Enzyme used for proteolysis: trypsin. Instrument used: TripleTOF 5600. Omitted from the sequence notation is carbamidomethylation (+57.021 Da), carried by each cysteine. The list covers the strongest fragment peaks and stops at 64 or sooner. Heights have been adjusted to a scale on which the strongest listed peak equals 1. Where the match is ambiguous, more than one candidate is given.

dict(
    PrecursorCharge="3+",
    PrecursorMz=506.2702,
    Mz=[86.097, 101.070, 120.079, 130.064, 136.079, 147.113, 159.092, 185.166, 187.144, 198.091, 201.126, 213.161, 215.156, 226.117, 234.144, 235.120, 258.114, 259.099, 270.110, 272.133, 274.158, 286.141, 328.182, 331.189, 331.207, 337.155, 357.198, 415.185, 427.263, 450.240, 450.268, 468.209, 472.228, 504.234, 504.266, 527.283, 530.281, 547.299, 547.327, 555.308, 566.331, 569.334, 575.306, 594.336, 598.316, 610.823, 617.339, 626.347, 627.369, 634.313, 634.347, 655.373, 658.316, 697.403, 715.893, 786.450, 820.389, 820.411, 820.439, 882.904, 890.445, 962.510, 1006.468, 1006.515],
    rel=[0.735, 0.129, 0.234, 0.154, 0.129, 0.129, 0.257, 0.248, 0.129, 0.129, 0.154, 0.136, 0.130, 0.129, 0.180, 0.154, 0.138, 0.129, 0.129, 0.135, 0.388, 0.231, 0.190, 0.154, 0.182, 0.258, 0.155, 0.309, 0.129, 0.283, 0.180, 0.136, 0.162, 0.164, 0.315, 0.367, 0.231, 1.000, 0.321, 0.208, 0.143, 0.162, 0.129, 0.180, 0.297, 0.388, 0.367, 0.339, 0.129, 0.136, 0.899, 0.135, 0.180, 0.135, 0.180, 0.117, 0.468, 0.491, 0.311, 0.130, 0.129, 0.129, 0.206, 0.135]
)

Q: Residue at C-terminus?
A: It is arginine (R).

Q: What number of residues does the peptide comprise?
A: Its length is 13 residues.

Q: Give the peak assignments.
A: 450.240 is y3 +FQR; 547.299 is y4 +P; 274.158 is y4^2; 820.411 is y6 +WS; 328.182 is b3 +VDI; 427.263 is b4 +V; 555.308 is b5 +Q; 626.347 is b6 +A; 530.281 is y4-17; 86.097 is immonium L/I; 101.070 is immonium Q; 120.079 is immonium F; 159.092 is immonium W

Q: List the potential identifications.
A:
#1 VDIVQAAWSPFQR (0.98)

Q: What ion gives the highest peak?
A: Identity of m/z 547.299: y4 - the last 4 residues (PFQR), charge 1+.

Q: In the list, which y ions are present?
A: y3, y4 and y6.